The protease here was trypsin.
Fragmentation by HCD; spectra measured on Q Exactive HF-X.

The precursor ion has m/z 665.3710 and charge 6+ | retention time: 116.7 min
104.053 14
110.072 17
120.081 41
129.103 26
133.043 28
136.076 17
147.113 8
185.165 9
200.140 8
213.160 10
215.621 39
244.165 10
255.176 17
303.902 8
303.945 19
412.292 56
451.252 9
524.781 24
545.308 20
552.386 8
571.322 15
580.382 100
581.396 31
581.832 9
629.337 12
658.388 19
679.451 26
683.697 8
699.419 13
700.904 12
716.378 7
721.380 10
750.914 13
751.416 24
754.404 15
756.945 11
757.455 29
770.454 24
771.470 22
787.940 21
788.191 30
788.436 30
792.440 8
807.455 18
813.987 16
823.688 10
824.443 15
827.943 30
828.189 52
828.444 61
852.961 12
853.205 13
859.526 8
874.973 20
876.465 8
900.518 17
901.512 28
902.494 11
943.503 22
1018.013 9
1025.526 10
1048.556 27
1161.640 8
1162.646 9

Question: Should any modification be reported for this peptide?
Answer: Yes, it has carbamidomethylation on C8.

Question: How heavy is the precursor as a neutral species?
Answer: 3986.182 Da, which is the difference m/z − 1.00728 multiplied by 6.

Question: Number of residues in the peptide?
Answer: The peptide has 35 residues.

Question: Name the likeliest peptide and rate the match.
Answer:
  KAVLPAVC[+57.0215]FNRPFLIVIYHTSAQSILFMAKVNNPK, high

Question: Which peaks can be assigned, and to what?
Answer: 147.113 (y1); 244.165 (y2); 571.322 (y5); 699.419 (y6); 770.454 (y7); 451.252 (y8++); 1048.556 (y9); 524.781 (y9++); 1161.640 (y10); 824.443 (y15++); 874.973 (y16++); 943.503 (y17++); 629.337 (y17+++); 683.697 (y18+++); 721.380 (y19+++); 754.404 (y20+++); 200.140 (b2); 412.292 (b4); 255.176 (b5++); 580.382 (b6); 679.451 (b7); 750.914 (b13++); 807.455 (b14++); 129.103 (y1-H2O); 552.386 (a6); 185.165 (internal-VL-CO); 213.160 (internal-VL); 104.053 (immonium M); 110.072 (immonium H); 120.081 (immonium F); 133.043 (immonium C(cam)); 136.076 (immonium Y); 1162.646 (y10 isotope)
Another precursor seems to contribute: GGKIGLFGGAGVGKTVLIMELINNVAK [z=4] - 545.308 (y5); 658.388 (y6); 771.470 (y7); 900.518 (y8)